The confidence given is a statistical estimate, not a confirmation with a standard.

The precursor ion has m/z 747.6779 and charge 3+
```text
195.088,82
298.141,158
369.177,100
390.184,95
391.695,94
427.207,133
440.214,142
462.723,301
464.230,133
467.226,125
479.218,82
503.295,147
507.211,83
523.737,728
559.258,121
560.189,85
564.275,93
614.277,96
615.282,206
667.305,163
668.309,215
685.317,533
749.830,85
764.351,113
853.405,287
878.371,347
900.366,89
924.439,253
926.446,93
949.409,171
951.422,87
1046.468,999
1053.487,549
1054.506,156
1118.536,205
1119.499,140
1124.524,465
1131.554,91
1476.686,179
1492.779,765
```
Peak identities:
1046.468,y10
523.737,y10 2+
1053.487,b12
685.317,b8
1124.524,b13
878.371,y8
853.405,b10
924.439,b11
949.409,y9
667.305,b8-H2O
298.141,b3
440.214,b5
559.258,y11 2+
764.351,b9-H2O
369.177,b4
614.277,b7
Peptide call: APEAASSAPAAEAAPASDDGEEVK (fair, 80%); else PAEAASSAPAAEAAPASDDGEEVK (speculative, 15%)

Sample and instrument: Organism of origin: Caulobacter vibrioides NA1000. The proteins were cleaved with trypsin. Data acquired on timsTOF Pro.